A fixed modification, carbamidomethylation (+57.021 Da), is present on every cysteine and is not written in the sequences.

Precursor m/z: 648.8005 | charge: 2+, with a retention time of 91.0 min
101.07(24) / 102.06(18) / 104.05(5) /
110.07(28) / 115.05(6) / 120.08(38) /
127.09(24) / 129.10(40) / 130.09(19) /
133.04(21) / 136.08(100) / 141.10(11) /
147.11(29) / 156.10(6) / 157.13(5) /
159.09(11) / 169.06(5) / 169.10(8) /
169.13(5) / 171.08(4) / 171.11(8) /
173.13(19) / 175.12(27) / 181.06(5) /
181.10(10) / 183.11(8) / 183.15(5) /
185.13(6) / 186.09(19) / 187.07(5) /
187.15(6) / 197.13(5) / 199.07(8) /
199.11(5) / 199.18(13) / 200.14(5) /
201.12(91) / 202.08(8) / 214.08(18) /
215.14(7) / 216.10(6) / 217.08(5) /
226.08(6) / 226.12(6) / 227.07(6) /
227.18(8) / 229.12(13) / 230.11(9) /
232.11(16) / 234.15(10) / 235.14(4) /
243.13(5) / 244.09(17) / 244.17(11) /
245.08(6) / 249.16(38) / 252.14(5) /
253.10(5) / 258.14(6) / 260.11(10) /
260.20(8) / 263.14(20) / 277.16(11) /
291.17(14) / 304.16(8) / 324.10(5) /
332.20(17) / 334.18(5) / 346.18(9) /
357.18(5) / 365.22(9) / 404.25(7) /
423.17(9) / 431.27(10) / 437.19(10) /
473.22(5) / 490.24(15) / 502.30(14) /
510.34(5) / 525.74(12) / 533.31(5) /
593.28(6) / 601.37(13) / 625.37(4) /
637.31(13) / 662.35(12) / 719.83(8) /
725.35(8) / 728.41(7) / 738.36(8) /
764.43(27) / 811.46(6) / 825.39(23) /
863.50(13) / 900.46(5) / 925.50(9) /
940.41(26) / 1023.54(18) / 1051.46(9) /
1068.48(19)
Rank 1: DIQDSTFWER [near certain]
Chemical formula: C57H81N15O20 | Precursor mass error: +6.3 ppm | Intensity explained: 28% | Backbone bonds with an ion: 8 of 9 | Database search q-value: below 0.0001
Ions assigned:
m/z 101.07: Q immonium
m/z 102.06: E immonium
m/z 120.08: F immonium
m/z 159.09: W immonium
m/z 175.12: y1
m/z 201.12: a2
m/z 229.12: b2
m/z 304.16: y2
m/z 357.18: b3
m/z 473.22: y3-NH3
m/z 490.24: y3
m/z 525.74: y8-H2O++
m/z 637.31: y4
m/z 738.36: y5
m/z 825.39: y6
m/z 940.41: y7
m/z 1051.46: y8-NH3
m/z 1068.48: y8

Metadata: organism=Candida albicans. Recorded for this sample: material: isolated mitochondria; extract: FASP trypsin digest. The proteins were cleaved with trypsin. Note that the data were acquired on LTQ Orbitrap Elite with HCD fragmentation.